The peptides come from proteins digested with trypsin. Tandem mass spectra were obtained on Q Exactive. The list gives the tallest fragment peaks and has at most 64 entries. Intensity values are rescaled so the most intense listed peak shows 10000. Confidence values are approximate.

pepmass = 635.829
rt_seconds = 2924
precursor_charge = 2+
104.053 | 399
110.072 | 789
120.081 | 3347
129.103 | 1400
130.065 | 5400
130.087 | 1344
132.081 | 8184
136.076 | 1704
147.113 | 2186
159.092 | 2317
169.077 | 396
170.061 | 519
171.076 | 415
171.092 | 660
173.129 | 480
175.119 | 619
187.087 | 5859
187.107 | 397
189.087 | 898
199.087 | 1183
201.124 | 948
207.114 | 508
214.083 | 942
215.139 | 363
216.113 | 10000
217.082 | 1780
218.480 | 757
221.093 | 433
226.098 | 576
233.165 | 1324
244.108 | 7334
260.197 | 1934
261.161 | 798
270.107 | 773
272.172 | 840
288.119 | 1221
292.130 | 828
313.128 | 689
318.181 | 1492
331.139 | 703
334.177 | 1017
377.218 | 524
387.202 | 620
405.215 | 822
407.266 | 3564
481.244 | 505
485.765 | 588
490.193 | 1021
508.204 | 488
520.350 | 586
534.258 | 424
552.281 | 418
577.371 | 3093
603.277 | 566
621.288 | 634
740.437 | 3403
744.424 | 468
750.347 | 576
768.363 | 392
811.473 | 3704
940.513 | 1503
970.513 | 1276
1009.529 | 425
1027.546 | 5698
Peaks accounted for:
216.113: a2
244.108: b2
1027.546: y9
811.473: y7
407.266: y3
740.437: y6
120.081: F immonium
577.371: y5
159.092: W immonium
147.113: y1
260.197: y2
217.082: internal SE
136.076: Y immonium
940.513: y8
318.181: internal GLF
129.103: y1-H2O
130.087: y1-NH3
233.165: internal LF-CO
288.119: internal SEA
334.177: internal YGL
189.087: internal SE-CO
292.130: internal AYG
405.215: internal AYGL
261.161: internal LF
270.107: internal SEA-H2O
331.139: b3
313.128: b3-H2O
520.350: y4
226.098: b2-H2O
481.244: internal YGLF
221.093: internal YG
1009.529: y9-H2O
Candidate sequences:
1) GWSEAYGLFLK (high, 99%)
Monoisotopic mass: 1269.6394 Da | Explained intensity: 64% | Bonds covered: 9 of 10 | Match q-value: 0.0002 | Observed mass: 1269.643 Da | Order not fixed by the main ion series: G1-W2